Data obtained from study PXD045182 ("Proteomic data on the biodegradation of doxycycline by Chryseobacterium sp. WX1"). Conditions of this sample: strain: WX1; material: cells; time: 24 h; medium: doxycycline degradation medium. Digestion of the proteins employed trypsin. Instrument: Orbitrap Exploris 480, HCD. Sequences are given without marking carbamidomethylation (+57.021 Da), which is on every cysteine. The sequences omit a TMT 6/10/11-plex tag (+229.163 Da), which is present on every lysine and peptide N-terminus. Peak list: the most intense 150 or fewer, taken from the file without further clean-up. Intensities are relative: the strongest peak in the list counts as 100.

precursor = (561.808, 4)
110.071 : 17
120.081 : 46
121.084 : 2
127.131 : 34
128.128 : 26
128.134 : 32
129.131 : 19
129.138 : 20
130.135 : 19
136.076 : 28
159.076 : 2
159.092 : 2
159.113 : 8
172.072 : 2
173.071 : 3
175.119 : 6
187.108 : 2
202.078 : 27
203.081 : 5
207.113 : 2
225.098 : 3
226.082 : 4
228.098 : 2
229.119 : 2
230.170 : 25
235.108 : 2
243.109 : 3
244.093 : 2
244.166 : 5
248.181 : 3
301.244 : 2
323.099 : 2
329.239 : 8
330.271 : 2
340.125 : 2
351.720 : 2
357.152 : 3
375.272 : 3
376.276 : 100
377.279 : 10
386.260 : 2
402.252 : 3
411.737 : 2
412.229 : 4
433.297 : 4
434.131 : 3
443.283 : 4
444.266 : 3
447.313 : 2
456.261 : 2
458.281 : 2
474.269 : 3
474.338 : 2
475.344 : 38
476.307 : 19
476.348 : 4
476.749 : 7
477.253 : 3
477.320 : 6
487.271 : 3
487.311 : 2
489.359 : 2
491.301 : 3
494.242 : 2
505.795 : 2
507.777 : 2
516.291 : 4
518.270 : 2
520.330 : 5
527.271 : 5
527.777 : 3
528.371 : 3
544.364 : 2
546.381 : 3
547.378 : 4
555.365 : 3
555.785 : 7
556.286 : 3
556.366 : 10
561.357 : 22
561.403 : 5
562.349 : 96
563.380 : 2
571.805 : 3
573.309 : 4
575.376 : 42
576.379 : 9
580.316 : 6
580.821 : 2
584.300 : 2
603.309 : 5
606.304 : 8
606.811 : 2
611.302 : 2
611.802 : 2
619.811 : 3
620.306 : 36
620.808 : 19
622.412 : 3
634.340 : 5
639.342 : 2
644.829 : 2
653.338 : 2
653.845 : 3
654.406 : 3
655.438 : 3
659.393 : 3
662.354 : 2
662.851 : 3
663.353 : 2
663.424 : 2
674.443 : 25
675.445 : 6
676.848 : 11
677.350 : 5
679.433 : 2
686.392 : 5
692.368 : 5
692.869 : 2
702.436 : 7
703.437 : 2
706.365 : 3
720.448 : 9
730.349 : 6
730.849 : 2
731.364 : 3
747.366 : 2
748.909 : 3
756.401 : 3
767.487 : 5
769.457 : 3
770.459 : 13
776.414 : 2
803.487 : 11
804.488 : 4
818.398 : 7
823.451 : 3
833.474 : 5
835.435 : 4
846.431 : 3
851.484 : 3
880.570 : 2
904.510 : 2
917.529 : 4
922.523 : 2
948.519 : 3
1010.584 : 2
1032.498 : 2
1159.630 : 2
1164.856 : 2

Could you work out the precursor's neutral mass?
Multiplying (m/z − 1.00728) by 4 gives a neutral mass of 2243.203 Da.

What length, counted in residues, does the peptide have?
The peptide has 16 residues.

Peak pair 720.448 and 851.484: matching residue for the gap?
Delta = 131.036; match: methionine (M) (residue mass 131.040).

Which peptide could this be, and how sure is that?
VFVVENNQYAMGTSVK
Match confidence: near certain, 99%

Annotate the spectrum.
[(376.276, "y1"), (475.344, "y2"), (663.424, "y4"), (720.448, "y5"), (851.484, "y6"), (922.523, "y7"), (329.239, "b1"), (476.307, "b2"), (575.376, "b3"), (674.443, "b4"), (803.487, "b5"), (917.529, "b6"), (1159.630, "b8"), (544.364, "y3-H2O"), (702.436, "y5-H2O"), (351.720, "y5-H2O++"), (833.474, "y6-H2O"), (904.510, "y7-H2O"), (301.244, "a1"), (547.378, "a3"), (159.076, "internal GT"), (159.113, "internal SV-CO"), (187.108, "internal SV"), (207.113, "internal YA-CO"), (226.082, "internal EN-H2O"), (229.119, "internal VE"), (235.108, "internal YA"), (243.109, "internal NQ"), (244.093, "internal EN"), (357.152, "internal NNQ"), (120.081, "imm(F)"), (136.076, "imm(Y)"), (230.170, "whole tag"), (127.131, "reporter"), (128.128, "reporter"), (128.134, "reporter"), (129.131, "reporter"), (129.138, "reporter"), (130.135, "reporter"), (121.084, "imm(F) isotope"), (377.279, "y1 isotope"), (476.348, "y2 isotope"), (576.379, "b3 isotope"), (675.445, "b4 isotope"), (703.437, "y5-H2O isotope"), (804.488, "b5 isotope")]

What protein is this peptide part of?
Pyruvate dehydrogenase E1 component subunit alpha (pdhA, A0A1Z3VZI6, Chryseobacterium indologenes), residues 170 to 185.

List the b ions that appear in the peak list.
b1, b2, b3, b4, b5, b6 and b8.

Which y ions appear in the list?
y1, y2, y4, y5, y6 and y7.